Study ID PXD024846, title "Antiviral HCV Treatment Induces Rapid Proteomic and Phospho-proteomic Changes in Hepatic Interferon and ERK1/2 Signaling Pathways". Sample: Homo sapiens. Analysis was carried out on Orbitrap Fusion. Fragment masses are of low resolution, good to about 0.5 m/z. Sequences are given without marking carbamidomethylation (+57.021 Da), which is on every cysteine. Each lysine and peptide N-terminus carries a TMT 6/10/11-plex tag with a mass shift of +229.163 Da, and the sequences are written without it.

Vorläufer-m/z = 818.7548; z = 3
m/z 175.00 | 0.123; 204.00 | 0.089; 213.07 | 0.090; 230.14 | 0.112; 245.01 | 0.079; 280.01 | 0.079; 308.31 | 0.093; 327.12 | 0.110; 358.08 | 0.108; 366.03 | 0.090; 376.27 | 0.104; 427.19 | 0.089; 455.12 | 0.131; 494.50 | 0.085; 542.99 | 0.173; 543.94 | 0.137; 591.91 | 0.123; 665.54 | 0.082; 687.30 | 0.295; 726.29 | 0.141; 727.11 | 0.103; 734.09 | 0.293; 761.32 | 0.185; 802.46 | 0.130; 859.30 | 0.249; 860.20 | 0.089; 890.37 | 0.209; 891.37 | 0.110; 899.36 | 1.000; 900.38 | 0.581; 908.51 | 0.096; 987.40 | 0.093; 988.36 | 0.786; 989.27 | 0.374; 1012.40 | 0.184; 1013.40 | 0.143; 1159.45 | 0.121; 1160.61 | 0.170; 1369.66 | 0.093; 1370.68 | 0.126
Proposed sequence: S[Phospho]FSLDEPPLFIPDNIATIR
Certainty: likely, 65%
Next best: SFS[Phospho]LDEPPLFIPDNIATIR (long shot, 30%)
The site of the modification is ambiguous.
Protein match: PHD finger protein 3 (PHF3, Q92576); Protein positions: 680-698; Protein's organism: Homo sapiens; Measured neutral mass: 2453.243 Da
What each peak is, assuming the first:
m/z 175.00 | 0.123 "y1"; 204.00 | 0.089 "?"; 213.07 | 0.090 "?"; 230.14 | 0.112 "?"; 245.01 | 0.079 "?"; 280.01 | 0.079 "?"; 308.31 | 0.093 "?"; 327.12 | 0.110 "?"; 358.08 | 0.108 "?"; 366.03 | 0.090 "?"; 376.27 | 0.104 "?"; 427.19 | 0.089 "?"; 455.12 | 0.131 "?"; 494.50 | 0.085 "?"; 542.99 | 0.173 "?"; 543.94 | 0.137 "?"; 591.91 | 0.123 "?"; 665.54 | 0.082 "?"; 687.30 | 0.295 "y6"; 726.29 | 0.141 "b4-H2O"; 727.11 | 0.103 "?"; 734.09 | 0.293 "y13++"; 761.32 | 0.185 "b5-H3PO4"; 802.46 | 0.130 "y7"; 859.30 | 0.249 "b5"; 860.20 | 0.089 "b5 iso1"; 890.37 | 0.209 "b6-H3PO4"; 891.37 | 0.110 "b6-H3PO4 iso1"; 899.36 | 1.000 "y8"; 900.38 | 0.581 "y8 iso1"; 908.51 | 0.096 "?"; 987.40 | 0.093 "b7-H3PO4"; 988.36 | 0.786 "b6"; 989.27 | 0.374 "b6 iso1"; 1012.40 | 0.184 "y9"; 1013.40 | 0.143 "y9 iso1"; 1159.45 | 0.121 "y10"; 1160.61 | 0.170 "?"; 1369.66 | 0.093 "y12"; 1370.68 | 0.126 "?"